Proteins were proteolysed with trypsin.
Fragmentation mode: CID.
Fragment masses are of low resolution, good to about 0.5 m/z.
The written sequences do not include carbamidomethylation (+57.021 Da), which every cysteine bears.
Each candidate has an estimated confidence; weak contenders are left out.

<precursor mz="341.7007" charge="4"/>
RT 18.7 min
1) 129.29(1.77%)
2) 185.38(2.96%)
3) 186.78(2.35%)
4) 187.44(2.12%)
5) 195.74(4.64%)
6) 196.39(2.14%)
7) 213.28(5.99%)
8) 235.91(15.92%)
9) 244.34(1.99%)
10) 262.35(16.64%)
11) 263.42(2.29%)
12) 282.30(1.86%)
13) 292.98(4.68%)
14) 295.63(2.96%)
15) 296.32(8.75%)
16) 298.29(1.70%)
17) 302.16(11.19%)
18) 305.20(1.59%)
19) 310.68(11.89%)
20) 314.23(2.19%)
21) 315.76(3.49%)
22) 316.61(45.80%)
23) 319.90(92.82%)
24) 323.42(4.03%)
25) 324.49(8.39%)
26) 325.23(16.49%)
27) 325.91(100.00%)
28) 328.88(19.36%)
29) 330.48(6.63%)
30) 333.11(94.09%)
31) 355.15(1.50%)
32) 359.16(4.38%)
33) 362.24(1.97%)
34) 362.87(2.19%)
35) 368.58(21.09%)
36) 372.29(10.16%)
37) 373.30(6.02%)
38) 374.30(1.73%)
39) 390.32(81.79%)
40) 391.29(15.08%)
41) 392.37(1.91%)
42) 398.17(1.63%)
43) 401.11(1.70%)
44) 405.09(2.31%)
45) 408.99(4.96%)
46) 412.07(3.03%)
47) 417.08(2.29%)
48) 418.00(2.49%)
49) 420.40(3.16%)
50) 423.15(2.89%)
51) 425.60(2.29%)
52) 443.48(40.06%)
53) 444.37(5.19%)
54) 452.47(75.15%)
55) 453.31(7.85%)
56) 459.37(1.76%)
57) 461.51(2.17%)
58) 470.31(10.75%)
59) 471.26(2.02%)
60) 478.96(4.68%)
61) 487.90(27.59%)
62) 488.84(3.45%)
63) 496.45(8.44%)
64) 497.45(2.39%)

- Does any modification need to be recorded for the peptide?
  The answer is no.

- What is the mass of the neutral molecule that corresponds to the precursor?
  Neutral mass: 1362.774 Da; formula: (m/z − 1.00728) × 4.

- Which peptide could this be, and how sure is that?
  {"KVPIHLQSAQSR": 0.85, "other": 0.15}

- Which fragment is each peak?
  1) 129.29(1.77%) ?
2) 185.38(2.96%) ?
3) 186.78(2.35%) ?
4) 187.44(2.12%) ?
5) 195.74(4.64%) ?
6) 196.39(2.14%) ?
7) 213.28(5.99%) ?
8) 235.91(15.92%) ?
9) 244.34(1.99%) ?
10) 262.35(16.64%) y2
11) 263.42(2.29%) ?
12) 282.30(1.86%) ?
13) 292.98(4.68%) ?
14) 295.63(2.96%) ?
15) 296.32(8.75%) ?
16) 298.29(1.70%) ?
17) 302.16(11.19%) b8+++
18) 305.20(1.59%) ?
19) 310.68(11.89%) ?
20) 314.23(2.19%) ?
21) 315.76(3.49%) ?
22) 316.61(45.80%) ?
23) 319.90(92.82%) ?
24) 323.42(4.03%) ?
25) 324.49(8.39%) ?
26) 325.23(16.49%) b3
27) 325.91(100.00%) b9+++
28) 328.88(19.36%) ?
29) 330.48(6.63%) ?
30) 333.11(94.09%) ?
31) 355.15(1.50%) ?
32) 359.16(4.38%) ?
33) 362.24(1.97%) ?
34) 362.87(2.19%) ?
35) 368.58(21.09%) b10+++
36) 372.29(10.16%) y3-H2O
37) 373.30(6.02%) ?
38) 374.30(1.73%) ?
39) 390.32(81.79%) y3
40) 391.29(15.08%) y3 13C
41) 392.37(1.91%) ?
42) 398.17(1.63%) ?
43) 401.11(1.70%) ?
44) 405.09(2.31%) ?
45) 408.99(4.96%) ?
46) 412.07(3.03%) ?
47) 417.08(2.29%) ?
48) 418.00(2.49%) ?
49) 420.40(3.16%) ?
50) 423.15(2.89%) ?
51) 425.60(2.29%) ?
52) 443.48(40.06%) ?
53) 444.37(5.19%) ?
54) 452.47(75.15%) b8++
55) 453.31(7.85%) ?
56) 459.37(1.76%) ?
57) 461.51(2.17%) ?
58) 470.31(10.75%) ?
59) 471.26(2.02%) ?
60) 478.96(4.68%) ?
61) 487.90(27.59%) b9++
62) 488.84(3.45%) ?
63) 496.45(8.44%) ?
64) 497.45(2.39%) ?

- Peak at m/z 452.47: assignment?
  The annotation at m/z 452.47 is b8++, which stands for the first 8 residues (KVPIHLQS), charge 2+.

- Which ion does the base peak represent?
  Ion b9+++ is the peak at m/z 325.91: the first 9 residues (KVPIHLQSA), charge 3+.

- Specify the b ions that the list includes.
  b3, b8, b9 and b10.

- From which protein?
  dihydropyrimidinase (A0A8W8MU82), residues 121 to 132.